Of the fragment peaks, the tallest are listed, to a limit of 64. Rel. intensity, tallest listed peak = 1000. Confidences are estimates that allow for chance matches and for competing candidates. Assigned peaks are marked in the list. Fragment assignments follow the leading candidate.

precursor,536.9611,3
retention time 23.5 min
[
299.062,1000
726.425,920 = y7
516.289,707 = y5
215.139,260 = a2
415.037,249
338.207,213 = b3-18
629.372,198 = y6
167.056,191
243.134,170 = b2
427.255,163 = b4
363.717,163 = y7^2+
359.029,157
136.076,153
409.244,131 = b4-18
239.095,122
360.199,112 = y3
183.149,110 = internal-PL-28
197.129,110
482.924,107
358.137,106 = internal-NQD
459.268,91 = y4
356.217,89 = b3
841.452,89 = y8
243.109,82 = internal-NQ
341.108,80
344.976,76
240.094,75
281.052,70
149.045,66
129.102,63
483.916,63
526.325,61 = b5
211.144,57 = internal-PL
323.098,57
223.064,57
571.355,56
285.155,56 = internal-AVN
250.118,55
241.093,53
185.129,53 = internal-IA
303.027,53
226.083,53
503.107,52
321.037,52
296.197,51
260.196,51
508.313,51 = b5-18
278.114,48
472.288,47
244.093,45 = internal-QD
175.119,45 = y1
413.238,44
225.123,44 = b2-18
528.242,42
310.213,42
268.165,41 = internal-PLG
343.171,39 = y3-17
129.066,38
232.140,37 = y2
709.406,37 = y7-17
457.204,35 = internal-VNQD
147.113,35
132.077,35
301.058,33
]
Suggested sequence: EIIAVNQDPLGVQGR
Reliability: firm, 99%
Chemical formula: C69H117N21O23 | Calculated mass: 1607.8631 Da | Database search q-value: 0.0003

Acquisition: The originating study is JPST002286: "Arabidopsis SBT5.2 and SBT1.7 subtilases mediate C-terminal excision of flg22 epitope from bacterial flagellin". Recorded for this sample: organism: Arabidopsis thaliana; strain: Columbia; material: native 2D gel piece of submerged culture medium; genotype: wild type; medium: B5 liquid medium with 1% sucrose; extract: in-gel Lys-C/trypsin digest; in-gel activity: highest active spot. Protein digestion was performed with trypsin. Instrument and fragmentation method: Q Exactive, HCD.